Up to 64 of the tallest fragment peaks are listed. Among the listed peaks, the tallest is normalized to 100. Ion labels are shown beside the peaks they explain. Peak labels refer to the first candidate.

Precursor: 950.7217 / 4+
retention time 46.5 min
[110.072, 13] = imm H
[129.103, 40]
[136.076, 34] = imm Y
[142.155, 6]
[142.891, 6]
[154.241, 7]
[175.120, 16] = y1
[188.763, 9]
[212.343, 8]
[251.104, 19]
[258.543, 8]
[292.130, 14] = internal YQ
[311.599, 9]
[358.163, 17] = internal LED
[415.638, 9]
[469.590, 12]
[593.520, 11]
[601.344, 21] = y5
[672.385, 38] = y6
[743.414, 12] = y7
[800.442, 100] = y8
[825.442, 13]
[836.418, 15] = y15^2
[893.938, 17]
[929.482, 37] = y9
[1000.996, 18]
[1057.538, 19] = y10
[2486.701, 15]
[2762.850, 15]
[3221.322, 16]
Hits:
1. KTATQTGHTLLEDYQIVDNSQRENQEGAANVNVR, 60%
2. something else, 40%

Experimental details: The sample is from Homo sapiens. Protease for the digest: trypsin. The method of fragmentation was HCD.